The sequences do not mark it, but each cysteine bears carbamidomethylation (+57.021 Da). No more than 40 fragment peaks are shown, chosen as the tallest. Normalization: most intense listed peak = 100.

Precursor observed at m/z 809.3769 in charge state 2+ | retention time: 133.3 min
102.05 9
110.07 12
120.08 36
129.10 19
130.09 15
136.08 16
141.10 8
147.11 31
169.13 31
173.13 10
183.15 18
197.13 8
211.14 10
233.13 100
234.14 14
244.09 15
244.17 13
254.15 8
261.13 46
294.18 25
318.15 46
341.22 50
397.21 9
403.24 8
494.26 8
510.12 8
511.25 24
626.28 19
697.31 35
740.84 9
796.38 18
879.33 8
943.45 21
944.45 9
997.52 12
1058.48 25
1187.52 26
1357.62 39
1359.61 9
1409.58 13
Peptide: M(ox)IGLEDFVADNYSK (0.99)
Modifications: oxidation on M1
Elemental formula: C71H108N16O25S
Intensity explained: 67%
Bond coverage: 12 of 13
Protein match: FGGY carbohydrate kinase domain-containing protein (FGGY, Q96C11)
Position in protein: 209-222
Neutral mass: 1616.739 Da
Stretches of unproven order: M1-I2
Marked peaks: 102.05 -> imm E; 120.08 -> imm F; 129.10 -> y(1)-H2O; 130.09 -> y(1)-NH3; 136.08 -> imm Y; 147.11 -> y(1); 197.13 -> b(2)-CH4SO; 233.13 -> a(2); 234.14 -> y(2); 254.15 -> b(3)-CH4SO; 261.13 -> b(2); 318.15 -> b(3); 397.21 -> y(3); 511.25 -> y(4); 626.28 -> y(5); 697.31 -> y(6); 796.38 -> y(7); 943.45 -> y(8); 1058.48 -> y(9); 1187.52 -> y(10); 1357.62 -> y(12)

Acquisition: The sample was prepared from Homo sapiens. The sample: method: Q Exactive, LC-MS/MS. Digestion enzyme: trypsin. Spectra were acquired by HCD fragmentation.